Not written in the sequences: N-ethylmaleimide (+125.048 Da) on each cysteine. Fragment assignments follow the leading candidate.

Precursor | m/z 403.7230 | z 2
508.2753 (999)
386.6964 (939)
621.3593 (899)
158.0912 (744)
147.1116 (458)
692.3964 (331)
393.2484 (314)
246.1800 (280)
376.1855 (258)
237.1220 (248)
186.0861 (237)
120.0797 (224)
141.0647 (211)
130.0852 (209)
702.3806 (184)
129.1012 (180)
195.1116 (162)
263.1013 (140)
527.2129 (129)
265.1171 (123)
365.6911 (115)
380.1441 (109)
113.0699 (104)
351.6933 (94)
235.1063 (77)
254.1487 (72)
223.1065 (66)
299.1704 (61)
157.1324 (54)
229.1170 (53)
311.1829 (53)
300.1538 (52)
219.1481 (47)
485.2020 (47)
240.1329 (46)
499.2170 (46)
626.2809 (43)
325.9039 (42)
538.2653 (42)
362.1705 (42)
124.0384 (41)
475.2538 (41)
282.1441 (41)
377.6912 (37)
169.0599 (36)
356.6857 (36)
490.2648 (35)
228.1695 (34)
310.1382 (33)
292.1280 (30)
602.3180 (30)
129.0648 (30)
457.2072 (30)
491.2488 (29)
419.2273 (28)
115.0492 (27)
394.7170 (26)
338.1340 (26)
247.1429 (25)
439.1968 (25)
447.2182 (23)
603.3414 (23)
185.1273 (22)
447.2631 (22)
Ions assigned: y1 +K = 147.1116; y2 +V = 246.1800; y3 +F = 393.2484; y4 +D = 508.2753; y5 +L = 621.3593; y5++ = 311.1829; y6 +A = 692.3964; b2 +NA = 186.0861; b3 +L = 299.1704; y1-H2O = 129.1012; y1-NH3 = 130.0852; y2-H2O = 228.1695; y4-H2O = 490.2648; y4-NH3 = 491.2488; b2-NH3 = 169.0599; b3-NH3 = 282.1441; a2 = 158.0912; p-H2O++ = 394.7170; int AL-CO = 157.1324; int AL = 185.1273; int FV-CO = 219.1481; int LD = 229.1170; int DF-CO = 235.1063; int FV = 247.1429; int DF = 263.1013; int ALD = 300.1538; int DFV = 362.1705; int LDF = 376.1855; int LDFV = 475.2538; imm(F) = 120.0797
Proposed peptide: NALDFVK [confident, 99%]
Mods: none
Chemical formula: C37H59N9O11
Calculated monoisotopic mass: 805.4334 Da
Error: -2.4 ppm
Cleavages seen: 6 of 6
Precursor neutral mass: 805.431 Da
Residues the ladder does not order: none

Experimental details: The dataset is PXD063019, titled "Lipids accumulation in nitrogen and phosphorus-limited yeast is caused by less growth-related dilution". Species in the dataset: Yarrowia lipolytica and Rhodotorula toruloides. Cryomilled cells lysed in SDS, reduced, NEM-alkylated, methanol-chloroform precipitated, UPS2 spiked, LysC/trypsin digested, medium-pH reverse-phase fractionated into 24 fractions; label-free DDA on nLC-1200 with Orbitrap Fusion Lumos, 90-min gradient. Sample conditions: strain: IFO0880; material: cells; method: label-free data-dependent acquisition, Orbitrap Fusion Lumos. The digestion used trypsin. The technique used to fragment the peptides was HCD.